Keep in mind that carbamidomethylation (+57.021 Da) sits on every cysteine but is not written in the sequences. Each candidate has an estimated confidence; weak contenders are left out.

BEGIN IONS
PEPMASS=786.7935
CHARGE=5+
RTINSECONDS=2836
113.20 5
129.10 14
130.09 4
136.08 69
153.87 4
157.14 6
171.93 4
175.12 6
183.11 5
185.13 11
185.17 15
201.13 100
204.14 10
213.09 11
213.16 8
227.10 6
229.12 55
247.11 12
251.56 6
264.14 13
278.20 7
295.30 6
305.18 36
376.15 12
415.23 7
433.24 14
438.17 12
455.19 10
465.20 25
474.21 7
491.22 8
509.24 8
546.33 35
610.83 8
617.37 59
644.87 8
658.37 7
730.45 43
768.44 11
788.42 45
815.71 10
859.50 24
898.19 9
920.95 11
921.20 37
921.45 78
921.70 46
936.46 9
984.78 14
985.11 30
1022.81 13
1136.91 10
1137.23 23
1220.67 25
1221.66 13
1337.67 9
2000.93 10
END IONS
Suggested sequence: AFVLAM(+15.99)LSRVEPSDRYPQCLCLSPTYELALQTGK (0.90)
Intensity explained: 33% | Cleavages seen: 9 of 33 | From protein: ATP-dependent RNA helicase DDX19A (DDX19A, Q9NUU7) | Position in protein: 146-179 | Protein's organism: Homo sapiens | Measured neutral mass: 3928.931 Da
Peak identities: 204.14 y2+ +GK | 305.18 y3+ +T | 433.24 y4+ +Q | 546.33 y5+ +L | 617.37 y6+ +A | 730.45 y7+ +L | 859.50 y8+ +E | 1220.67 y11+ +PTY | 610.83 y11++ | 936.46 b24+++ | 129.10 y1-H2O+ | 130.09 y1-NH3+ | 415.23 y4-H2O+ | 491.22 int(PTYE) | 136.08 imm. Y

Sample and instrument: The sample derives from Homo sapiens. Fragmentation was done with HCD.